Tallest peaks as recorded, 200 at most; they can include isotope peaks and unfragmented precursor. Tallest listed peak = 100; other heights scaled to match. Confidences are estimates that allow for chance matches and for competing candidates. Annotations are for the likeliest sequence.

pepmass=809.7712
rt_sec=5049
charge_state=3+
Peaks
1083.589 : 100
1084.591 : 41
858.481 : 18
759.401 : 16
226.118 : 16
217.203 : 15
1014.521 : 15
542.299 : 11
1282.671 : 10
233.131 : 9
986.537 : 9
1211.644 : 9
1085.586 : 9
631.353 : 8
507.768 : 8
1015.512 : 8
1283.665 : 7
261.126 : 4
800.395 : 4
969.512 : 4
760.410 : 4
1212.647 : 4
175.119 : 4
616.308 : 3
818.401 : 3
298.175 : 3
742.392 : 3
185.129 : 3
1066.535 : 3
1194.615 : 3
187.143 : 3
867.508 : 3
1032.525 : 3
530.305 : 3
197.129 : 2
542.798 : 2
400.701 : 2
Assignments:
175.119  y1
530.305  y4
631.353  y5
759.401  y6
858.481  y7
986.537  y8
1083.589  y9
542.299  y9^2
1211.644  y10
1282.671  y11
261.126  b2
616.308  b6
818.401  b8
1032.525  b10
742.392  y6-17
969.512  y8-17
1194.615  y10-17
197.129  b2-64
800.395  b8-18
1014.521  b10-18
233.131  a2
185.129  internal IA
226.118  internal QP
542.798  y9^2+i
760.410  y6+i
1084.591  y9+i
1085.586  y9+2i
1212.647  y10+i
1283.665  y11+i
Peptide: M(ox)IGLNATTLTIAQPQVQTNIQR, probability 99%
Mods: oxidation on M1
Theoretical neutral mass: 2426.2951 Da
Mass error: -1.4 ppm
Precursor neutral mass: 2426.292 Da
Order not shown by the fragments: M1-I2, G3-A6, L9-T10, N19-Q21

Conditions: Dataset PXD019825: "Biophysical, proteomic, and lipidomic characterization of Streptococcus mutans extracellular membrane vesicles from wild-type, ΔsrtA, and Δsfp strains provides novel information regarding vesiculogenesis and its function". The sample was sourced from Streptococcus mutans serotype C. Sample conditions: material: cytoplasmic membrane; medium: Terleckyj defined medium; genotype: sfp deletion. enzyme=trypsin. Instrument: Q Exactive HF.